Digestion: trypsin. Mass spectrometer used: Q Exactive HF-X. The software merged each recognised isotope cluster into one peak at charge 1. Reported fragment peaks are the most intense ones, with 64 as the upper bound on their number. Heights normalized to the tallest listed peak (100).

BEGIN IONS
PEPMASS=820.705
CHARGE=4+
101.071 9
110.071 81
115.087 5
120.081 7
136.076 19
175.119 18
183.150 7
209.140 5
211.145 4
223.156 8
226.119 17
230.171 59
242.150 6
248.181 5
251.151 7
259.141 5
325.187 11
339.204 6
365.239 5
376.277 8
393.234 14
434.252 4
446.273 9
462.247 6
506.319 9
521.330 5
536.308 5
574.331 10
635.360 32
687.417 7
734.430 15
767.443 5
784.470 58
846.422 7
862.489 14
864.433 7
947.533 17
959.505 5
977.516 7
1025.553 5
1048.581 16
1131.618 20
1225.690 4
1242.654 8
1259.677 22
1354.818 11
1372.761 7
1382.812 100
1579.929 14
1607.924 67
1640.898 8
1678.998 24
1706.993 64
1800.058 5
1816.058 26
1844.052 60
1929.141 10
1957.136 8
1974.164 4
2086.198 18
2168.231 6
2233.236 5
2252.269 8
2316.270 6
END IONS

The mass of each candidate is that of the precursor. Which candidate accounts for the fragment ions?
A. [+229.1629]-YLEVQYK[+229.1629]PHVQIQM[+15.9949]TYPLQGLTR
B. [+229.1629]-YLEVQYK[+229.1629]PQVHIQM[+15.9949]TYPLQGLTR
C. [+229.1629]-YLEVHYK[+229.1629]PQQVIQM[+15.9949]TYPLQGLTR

It is B, [+229.1629]-YLEVQYK[+229.1629]PQVHIQM[+15.9949]TYPLQGLTR.

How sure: near certain, 99%
Matched peaks: 1382.812 = b7, 110.071 = imm(H), 1607.924 = b9, 1706.993 = b10, 1844.052 = b11, 230.171 = tag ion, 784.470 = y7, 635.360 = b3, 1816.058 = a11, 1678.998 = a10, 1259.677 = y11-CH4SO, 1131.618 = y10-CH4SO, 136.076 = imm(Y), 175.119 = y1, 947.533 = y8, 226.119 = internal-PQ, 1048.581 = y9, 734.430 = b4, 1579.929 = a9, 393.234 = b1, 862.489 = b5, 1354.818 = a7, 325.187 = internal-PQV, 574.331 = y5, 1929.141 = a12, 101.071 = imm(Q), 506.319 = b2, 446.273 = y4, 223.156 = internal-HI-CO, 1957.136 = b12, 183.150 = internal-PL-CO, 1372.761 = y12-CH4SO, 251.151 = internal-HI, 687.417 = y6, 2168.231 = b14-CH4SO, 339.204 = internal-PLQ, 2316.270 = b15-NH3, 462.247 = internal-PQVH, 242.150 = internal-IQ, 767.443 = y7-NH3, 521.330 = internal-YK[+229.1629], 259.141 = y2-NH3, 1025.553 = b6, 365.239 = a1, 211.145 = internal-PL